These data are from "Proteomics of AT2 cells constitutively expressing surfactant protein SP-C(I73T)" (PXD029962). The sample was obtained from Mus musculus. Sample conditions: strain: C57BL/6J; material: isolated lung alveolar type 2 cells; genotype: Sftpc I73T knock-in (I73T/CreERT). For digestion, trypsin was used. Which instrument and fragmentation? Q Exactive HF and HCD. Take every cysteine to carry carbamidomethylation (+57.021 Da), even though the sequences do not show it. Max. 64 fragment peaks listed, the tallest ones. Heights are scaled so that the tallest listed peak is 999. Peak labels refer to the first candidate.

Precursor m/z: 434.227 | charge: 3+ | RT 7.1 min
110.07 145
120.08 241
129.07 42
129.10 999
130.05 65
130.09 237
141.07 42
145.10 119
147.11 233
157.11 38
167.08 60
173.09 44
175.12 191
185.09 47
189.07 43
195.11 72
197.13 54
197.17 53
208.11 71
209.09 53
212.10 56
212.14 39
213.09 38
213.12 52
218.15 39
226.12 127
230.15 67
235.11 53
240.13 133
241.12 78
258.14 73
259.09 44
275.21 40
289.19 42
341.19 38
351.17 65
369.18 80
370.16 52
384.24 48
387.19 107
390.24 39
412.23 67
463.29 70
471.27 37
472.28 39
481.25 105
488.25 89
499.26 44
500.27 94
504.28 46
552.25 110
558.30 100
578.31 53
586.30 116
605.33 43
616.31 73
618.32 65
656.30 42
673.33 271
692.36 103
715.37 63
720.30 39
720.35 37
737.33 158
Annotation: {"y1": 147.11, "y2": 218.15, "y3": 289.19, "y3++": 145.10, "y4": 390.24, "y5": 504.28, "y6": 618.32, "y7": 715.37, "b3": 341.19, "b4": 412.23, "b5": 499.26, "b6": 586.30, "y1-H2O": 129.10, "y1-NH3": 130.09, "b5-H2O": 481.25, "a4": 384.24, "a5": 471.27, "a6": 558.30}
Top hit: RPSASSPNNTAAK (firm, 99%)
Calculated mass: 1299.6531 Da; Matched intensity: 40%; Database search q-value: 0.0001; Protein: Lysine-specific demethylase PHF2 (Phf2, Q9WTU0); Protein positions: 1055-1067; Species: Mus musculus; Order taken from the database: R1-S3